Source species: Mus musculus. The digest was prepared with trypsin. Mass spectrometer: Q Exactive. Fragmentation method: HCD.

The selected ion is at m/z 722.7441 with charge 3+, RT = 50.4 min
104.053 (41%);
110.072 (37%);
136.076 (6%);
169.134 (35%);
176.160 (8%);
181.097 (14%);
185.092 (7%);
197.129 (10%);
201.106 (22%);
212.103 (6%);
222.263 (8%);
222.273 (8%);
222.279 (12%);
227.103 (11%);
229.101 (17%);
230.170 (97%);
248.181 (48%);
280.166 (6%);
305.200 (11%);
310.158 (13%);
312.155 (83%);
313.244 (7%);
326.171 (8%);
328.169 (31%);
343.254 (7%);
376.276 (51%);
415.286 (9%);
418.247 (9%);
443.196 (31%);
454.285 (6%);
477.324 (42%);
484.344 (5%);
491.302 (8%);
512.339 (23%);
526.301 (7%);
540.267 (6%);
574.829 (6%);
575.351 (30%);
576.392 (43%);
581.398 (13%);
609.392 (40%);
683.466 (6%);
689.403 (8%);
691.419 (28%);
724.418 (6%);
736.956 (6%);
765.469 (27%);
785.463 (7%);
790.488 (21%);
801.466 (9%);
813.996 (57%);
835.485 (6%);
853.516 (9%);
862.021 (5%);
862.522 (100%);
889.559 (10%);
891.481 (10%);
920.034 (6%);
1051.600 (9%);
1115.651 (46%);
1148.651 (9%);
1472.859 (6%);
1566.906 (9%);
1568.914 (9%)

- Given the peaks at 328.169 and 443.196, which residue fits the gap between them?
  The distance between the peaks is 115.027, which fits the residue mass of aspartate (D), 115.027.

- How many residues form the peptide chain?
  It contains 16 residues.

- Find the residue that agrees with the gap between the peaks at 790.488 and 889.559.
  Gap 99.071: valine (V), residue mass 99.068.

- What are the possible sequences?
  MPVDPPGK[TMT6plex]PEVVDVTK[TMT6plex]
Probability correct: 99%

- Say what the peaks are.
  862.522: y12²⁺; 230.170: intact tag; 312.155: int PVD; 813.996: y11²⁺; 376.276: y1; 1115.651: y8; 576.392: y3; 477.324: y2; 104.053: M immonium; 609.392: int PPGK[TMT6plex]; 169.134: int PV-CO; 328.169: b3; 443.196: b4; 691.419: y4; 765.469: y10²⁺; 512.339: int PGK[TMT6plex]; 201.106: a2; 790.488: y5; 229.101: b2; 310.158: b3-H2O; 227.103: int PE; 197.129: int PV; 889.559: y6; 415.286: int GK[TMT6plex]; 853.516: y12-H2O²⁺; 326.171: int PEV; 920.034: y13²⁺; 540.267: int PEVVD; 736.956: y9²⁺; 835.485: int PPGK[TMT6plex]PE

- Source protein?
  Titin (Ttn, A2ASS6), residues 20977 to 20992.

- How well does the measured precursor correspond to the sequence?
  Compared with the calculated m/z (722.7463), the error amounts to -3.1 ppm.

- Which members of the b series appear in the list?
  b2, b3 and b4.

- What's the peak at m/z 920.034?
  The peak at m/z 920.034 belongs to y13²⁺, i.e. the last 13 residues (DPPGKPEVVDVTK), charge 2+.